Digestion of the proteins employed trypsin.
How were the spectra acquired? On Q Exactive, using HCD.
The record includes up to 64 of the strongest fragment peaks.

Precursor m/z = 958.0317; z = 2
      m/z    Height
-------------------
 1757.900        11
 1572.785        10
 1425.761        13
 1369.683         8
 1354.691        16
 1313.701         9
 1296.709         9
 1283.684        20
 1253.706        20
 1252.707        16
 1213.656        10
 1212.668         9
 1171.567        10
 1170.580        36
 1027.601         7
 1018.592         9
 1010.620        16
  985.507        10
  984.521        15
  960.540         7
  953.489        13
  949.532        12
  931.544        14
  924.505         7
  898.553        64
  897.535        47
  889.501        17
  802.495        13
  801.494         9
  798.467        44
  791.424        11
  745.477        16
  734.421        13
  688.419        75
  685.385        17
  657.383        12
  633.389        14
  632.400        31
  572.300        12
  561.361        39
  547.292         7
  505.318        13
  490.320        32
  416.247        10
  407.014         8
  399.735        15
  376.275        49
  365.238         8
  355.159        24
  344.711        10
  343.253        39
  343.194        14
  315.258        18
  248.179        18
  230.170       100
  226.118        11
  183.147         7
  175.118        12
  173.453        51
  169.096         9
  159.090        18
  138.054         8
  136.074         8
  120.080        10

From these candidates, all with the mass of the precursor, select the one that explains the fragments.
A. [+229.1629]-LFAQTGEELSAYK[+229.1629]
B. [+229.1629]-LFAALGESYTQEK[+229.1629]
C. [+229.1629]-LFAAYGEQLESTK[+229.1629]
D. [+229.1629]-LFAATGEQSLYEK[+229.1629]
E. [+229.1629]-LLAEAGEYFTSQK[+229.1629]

Option B, [+229.1629]-LFAALGESYTQEK[+229.1629]. Matched b and y ions stand at 7 for A, 18 for B, 9 for C, 10 for D and 3 for E.

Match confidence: 0.99
Assignments:
* 376.28 = y_1
* 505.32 = y_2
* 633.39 = y_3
* 734.42 = y_4
* 984.52 = y_6
* 1170.58 = y_8
* 1283.68 = y_9
* 1354.69 = y_10
* 1425.76 = y_11
* 1572.79 = y_12
* 343.25 = b_1
* 490.32 = b_2
* 561.36 = b_3
* 632.40 = b_4
* 745.48 = b_5
* 802.50 = b_6
* 931.54 = b_7
* 1018.59 = b_8
* 315.26 = a_1
* 949.53 = p-NH3++
* 120.08 = imm. F
* 136.07 = imm. Y
* 230.17 = intact tag